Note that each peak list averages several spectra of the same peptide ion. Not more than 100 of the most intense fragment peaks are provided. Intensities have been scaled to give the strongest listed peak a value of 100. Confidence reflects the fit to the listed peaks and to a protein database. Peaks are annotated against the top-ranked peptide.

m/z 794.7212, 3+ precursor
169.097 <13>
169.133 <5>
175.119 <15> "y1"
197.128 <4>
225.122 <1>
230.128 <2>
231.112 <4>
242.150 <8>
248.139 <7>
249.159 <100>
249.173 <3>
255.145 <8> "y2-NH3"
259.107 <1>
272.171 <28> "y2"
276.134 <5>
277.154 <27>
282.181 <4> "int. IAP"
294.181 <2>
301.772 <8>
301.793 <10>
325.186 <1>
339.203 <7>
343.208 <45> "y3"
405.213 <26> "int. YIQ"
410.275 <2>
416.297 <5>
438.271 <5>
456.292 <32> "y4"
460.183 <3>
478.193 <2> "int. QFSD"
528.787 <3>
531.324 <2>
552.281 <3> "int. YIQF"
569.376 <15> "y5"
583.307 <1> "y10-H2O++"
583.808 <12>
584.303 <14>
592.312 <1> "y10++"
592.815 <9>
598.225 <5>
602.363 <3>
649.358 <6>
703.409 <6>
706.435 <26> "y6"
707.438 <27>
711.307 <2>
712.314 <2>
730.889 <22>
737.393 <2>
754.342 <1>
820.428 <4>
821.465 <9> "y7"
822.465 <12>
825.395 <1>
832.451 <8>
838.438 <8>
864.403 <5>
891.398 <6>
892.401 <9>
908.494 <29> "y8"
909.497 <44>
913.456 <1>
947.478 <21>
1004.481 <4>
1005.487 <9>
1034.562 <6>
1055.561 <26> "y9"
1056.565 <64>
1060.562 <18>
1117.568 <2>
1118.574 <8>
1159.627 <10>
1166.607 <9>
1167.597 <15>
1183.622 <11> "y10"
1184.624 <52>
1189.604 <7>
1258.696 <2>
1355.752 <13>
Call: DSES[+79.9663]KAPKYIQFSDHIIAPR
How sure: 35%
Next best: DSESKAPKY[+79.9663]IQFSDHIIAPR (35%); DS[+79.9663]ESKAPKYIQFSDHIIAPR (25%)
The fragments leave the site open.

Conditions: Sampled organism(s): Escherichia coli. The experiment used HCD for fragmentation.